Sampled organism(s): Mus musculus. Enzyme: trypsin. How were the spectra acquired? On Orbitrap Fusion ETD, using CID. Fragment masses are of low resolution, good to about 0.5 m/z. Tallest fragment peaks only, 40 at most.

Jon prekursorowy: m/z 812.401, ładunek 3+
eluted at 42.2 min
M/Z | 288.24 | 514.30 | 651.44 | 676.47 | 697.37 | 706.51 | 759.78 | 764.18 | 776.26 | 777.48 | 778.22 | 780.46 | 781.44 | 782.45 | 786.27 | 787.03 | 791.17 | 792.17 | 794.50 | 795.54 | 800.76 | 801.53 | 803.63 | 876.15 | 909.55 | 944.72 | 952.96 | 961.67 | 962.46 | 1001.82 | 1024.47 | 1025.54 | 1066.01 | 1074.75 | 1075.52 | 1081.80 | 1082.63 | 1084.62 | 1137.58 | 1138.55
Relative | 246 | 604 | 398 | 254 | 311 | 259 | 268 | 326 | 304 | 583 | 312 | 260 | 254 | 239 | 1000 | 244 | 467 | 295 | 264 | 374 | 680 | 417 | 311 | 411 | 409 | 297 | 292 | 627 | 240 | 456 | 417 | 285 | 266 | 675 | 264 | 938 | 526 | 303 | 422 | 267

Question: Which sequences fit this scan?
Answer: C[Carbamidomethyl]IC[Carbamidomethyl]NHLSLATKLDEEHPELR [99%]

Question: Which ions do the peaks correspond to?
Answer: y2 at 288.24; y4 at 514.30; y5 at 651.44; y6 at 780.46; y7 at 909.55; y8 at 1024.47; y9 at 1137.58; y13++ at 776.26; y15++ at 876.15; y16++ at 944.72; y17++ at 1001.82; y18++ at 1081.80; b12++ at 706.51; b13++ at 764.18; b16++ at 961.67; b18++ at 1074.75; y8 iso1 at 1025.54; y9 iso1 at 1138.55

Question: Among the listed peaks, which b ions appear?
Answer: b12, b13, b16 and b18.

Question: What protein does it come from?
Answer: Secernin-1 (Scrn1, Q9CZC8), residues 186 to 205.